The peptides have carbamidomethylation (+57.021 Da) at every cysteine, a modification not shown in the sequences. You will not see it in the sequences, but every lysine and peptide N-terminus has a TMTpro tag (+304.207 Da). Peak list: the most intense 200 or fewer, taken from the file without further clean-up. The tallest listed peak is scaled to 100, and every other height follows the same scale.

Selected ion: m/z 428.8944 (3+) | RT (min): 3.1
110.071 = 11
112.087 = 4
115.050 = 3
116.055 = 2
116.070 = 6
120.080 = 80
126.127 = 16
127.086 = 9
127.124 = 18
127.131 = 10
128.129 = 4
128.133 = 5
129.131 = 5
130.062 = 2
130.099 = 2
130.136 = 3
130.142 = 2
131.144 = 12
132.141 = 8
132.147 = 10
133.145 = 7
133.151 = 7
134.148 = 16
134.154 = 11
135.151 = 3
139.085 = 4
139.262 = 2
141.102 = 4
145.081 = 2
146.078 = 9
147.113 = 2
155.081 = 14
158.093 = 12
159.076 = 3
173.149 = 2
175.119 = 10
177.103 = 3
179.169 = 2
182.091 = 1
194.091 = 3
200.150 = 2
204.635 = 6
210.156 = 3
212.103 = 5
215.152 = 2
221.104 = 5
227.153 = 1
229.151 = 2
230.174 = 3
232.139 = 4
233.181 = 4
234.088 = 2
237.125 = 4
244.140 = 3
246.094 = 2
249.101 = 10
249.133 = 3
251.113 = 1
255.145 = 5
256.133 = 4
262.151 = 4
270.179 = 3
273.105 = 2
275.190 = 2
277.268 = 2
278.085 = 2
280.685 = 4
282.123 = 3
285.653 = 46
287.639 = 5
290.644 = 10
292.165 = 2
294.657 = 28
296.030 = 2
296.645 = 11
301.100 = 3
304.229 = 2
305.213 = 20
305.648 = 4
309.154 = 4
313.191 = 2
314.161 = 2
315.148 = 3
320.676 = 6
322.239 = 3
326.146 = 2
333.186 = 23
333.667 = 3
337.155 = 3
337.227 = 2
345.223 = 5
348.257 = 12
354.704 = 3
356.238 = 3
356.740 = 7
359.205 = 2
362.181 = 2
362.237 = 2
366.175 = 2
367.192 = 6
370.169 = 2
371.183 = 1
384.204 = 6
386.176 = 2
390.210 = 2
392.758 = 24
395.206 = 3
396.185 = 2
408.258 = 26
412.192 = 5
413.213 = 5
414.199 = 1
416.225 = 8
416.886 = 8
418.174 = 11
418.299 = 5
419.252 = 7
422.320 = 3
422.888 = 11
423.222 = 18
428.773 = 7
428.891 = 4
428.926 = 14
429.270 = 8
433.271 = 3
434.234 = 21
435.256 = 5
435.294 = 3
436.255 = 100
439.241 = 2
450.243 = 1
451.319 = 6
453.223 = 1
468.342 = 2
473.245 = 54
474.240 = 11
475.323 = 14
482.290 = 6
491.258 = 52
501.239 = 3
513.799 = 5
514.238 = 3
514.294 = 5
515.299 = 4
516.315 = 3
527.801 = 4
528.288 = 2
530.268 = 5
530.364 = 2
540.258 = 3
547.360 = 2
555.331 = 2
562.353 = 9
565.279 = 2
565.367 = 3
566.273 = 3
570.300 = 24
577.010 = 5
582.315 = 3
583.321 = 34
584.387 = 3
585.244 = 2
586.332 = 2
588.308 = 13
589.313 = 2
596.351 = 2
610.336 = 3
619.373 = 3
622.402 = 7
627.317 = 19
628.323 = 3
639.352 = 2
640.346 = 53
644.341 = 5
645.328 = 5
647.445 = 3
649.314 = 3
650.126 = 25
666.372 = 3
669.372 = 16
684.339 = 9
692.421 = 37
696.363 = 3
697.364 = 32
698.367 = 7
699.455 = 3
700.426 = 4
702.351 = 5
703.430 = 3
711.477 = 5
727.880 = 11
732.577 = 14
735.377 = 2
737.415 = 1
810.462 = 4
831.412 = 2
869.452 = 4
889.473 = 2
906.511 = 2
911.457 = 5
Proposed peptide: MFGGPGTASR
Confidence: 99%
Mods: only the fixed ones | Formula: C49[13C]7H90N14[15N]2O16S | Calculated monoisotopic mass: 1283.6617 Da | Precursor error: -0.3 ppm | Explained intensity: 59% | Backbone bonds with an ion: 9 of 9 | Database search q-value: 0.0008 | Protein match: Vimentin (VIM, P08670) | Protein positions: 14-23 | Protein's organism: Homo sapiens | Precursor neutral mass: 1283.661 Da
Ion assignments:
immonium R-17 112.087
GG internal 115.050
immonium F 120.080
reporter 126.127
GP-28 internal 127.086
reporter 127.124
reporter 127.131
reporter 128.129
reporter 128.133
reporter 129.131
reporter 130.136
reporter 130.142
reporter 131.144
reporter 132.141
reporter 132.147
reporter 133.145
reporter 133.151
reporter 134.148
reporter 134.154
reporter 135.151
GP internal 155.081
y1-17 158.093
GT internal 159.076
y1 175.119
GGP internal 212.103
y5-18^2 237.125
y2-18 244.140
y2 262.151
y6-18^2 285.653
y6^2 294.657
intact tag 305.213
y7-18^2 314.161
y3 333.186
a1 408.258
PGTAS internal 414.199
y4-18 416.225
prec-18^3 422.888
prec-17^3 423.222
prec^3 428.891
y4 434.234
b1 436.255
y5-18 473.245
y5 491.258
a2 555.331
y6-18 570.300
b2 583.321
y6 588.308
y6 isotope 589.313
y7-18 627.317
y7-18 isotope 628.323
b3 640.346
y7 645.328
a4 669.372
y8-18 684.339
b4 697.364
b4 isotope 698.367
y8 702.351
y9-18 831.412

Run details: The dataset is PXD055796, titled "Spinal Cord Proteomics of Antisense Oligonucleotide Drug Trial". Source organism: Homo sapiens. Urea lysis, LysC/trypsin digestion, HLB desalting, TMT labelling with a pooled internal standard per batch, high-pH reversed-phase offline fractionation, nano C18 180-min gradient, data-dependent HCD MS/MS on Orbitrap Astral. The sample: run type: fraction series; material: spinal cord tissue; extract: high-pH reversed-phase peptide fraction; fraction: 05. Digest: trypsin. Run on Orbitrap Astral, fragmented with HCD.